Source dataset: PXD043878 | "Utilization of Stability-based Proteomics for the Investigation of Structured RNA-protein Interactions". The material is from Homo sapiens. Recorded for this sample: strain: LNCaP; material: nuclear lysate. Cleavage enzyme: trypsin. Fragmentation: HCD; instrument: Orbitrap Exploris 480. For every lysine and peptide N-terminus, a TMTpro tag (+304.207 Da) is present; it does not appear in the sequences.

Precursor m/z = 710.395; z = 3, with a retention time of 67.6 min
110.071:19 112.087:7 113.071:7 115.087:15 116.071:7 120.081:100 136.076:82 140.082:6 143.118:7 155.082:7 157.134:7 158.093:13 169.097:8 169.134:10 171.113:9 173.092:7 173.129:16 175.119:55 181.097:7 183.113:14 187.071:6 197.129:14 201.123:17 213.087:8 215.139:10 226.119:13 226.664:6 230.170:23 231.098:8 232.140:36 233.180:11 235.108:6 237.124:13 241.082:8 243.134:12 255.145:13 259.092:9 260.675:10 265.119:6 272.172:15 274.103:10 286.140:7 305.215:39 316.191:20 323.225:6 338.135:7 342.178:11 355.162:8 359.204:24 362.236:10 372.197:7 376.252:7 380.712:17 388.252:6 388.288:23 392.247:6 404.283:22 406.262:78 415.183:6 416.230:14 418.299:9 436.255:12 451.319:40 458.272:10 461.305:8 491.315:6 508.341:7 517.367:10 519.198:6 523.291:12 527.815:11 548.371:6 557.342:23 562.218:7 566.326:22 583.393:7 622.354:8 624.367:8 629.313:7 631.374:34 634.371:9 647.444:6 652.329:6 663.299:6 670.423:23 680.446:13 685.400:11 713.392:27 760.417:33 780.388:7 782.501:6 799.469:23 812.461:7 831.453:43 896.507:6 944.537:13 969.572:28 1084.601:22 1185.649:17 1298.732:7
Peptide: TPQEAITDGLEIVVSPR (99%)
Molecular formula: C87[13C]7H158N22[15N]2O31 | Cleavages seen: 14 of 16 | Source protein: E3 ubiquitin-protein ligase RING2 (RNF2, Q99496) | Residues: 27-43 | Taxon: Homo sapiens | Measured neutral mass: 2128.163 Da | Residues the ladder does not order: P2-Q3, G9-L10
What each peak is:
R-NH3 immonium 112.087
y1-NH3 158.093
y1 175.119
y2-NH3 255.145
y2 272.172
int. TDG 274.103
int. DGL 286.140
tag ion 305.215
y3-NH3 342.178
int. PQE 355.162
y3 359.204
b1 406.262
int. DGLE 415.183
y4 458.272
y5 557.342
b3 631.374
y6 670.423
b4 760.417
y7 799.469
b5 831.453
b6 944.537
y9 969.572
y10 1084.601
y11 1185.649
y12 1298.732